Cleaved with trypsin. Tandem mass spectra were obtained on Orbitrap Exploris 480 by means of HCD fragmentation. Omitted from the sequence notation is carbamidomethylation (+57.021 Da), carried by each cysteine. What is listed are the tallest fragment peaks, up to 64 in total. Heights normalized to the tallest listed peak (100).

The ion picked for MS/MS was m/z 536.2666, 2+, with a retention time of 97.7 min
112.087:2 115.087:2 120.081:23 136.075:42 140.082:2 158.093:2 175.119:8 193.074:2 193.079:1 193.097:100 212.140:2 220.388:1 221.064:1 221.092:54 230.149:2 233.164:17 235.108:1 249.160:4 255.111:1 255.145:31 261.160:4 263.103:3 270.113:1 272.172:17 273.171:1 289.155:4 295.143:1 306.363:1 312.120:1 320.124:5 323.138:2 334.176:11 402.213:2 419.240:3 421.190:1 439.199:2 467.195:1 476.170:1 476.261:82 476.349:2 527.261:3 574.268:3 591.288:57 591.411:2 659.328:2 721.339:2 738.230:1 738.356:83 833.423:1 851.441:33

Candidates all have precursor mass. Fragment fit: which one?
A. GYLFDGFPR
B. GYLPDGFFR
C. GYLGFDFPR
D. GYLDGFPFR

Chosen: A (GYLFDGFPR). Matching b and y ions: 9 for A, 5 for B, 7 for C and 6 for D.

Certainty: 99%
Peak identities:
112.087	imm(R-NH3)
120.081	imm(F)
136.075	imm(Y)
158.093	y1-NH3+
175.119	y1+
193.097	a2+
221.092	b2+
233.164	int LF-CO
235.108	int FD-CO
255.145	y2-NH3+
261.160	int LF
263.103	int FD
272.172	y2+
320.124	int FDG
334.176	b3+
402.213	y3-NH3+
419.240	y3+
467.195	int FDGF
476.261	y4+
527.261	p-H2O++
591.288	y5+
738.356	y6+
833.423	y7-H2O+
851.441	y7+